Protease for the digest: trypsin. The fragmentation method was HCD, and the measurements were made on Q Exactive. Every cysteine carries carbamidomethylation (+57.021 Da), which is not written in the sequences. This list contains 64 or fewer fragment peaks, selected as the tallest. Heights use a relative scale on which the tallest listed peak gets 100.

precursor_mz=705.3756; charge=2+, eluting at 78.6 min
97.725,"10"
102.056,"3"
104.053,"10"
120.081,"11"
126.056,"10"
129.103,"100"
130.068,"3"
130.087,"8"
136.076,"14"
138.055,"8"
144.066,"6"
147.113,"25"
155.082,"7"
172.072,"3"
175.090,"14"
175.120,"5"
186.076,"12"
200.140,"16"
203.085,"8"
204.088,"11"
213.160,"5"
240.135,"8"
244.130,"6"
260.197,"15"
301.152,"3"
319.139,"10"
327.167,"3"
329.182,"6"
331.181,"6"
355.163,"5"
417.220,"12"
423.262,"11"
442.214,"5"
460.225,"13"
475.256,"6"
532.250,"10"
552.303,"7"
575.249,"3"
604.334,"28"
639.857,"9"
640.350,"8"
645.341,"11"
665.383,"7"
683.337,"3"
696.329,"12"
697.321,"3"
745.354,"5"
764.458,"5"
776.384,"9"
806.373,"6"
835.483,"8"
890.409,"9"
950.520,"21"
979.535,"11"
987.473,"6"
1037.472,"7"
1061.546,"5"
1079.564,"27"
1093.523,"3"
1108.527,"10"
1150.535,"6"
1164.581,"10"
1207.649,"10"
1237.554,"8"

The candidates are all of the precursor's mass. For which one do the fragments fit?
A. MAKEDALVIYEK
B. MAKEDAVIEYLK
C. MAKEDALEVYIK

B fits best.

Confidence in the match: 0.99
Matched peaks: {"102.06": "imm(E)", "104.05": "imm(M)", "129.10": "y1-H2O", "130.09": "y1-NH3", "136.08": "imm(Y)", "147.11": "y1", "175.09": "a2", "200.14": "internal AK", "203.09": "b2", "213.16": "internal VI", "260.20": "y2", "329.18": "internal AKE", "331.18": "b3", "423.26": "y3", "442.21": "b4-H2O", "460.23": "b4", "552.30": "y4", "575.25": "b5", "604.33": "y10++", "639.86": "y11++", "665.38": "y5", "745.35": "b7", "764.46": "y6", "835.48": "y7", "950.52": "y8", "987.47": "b9", "1061.55": "y9-H2O", "1079.56": "y9", "1150.54": "b10", "1207.65": "y10"}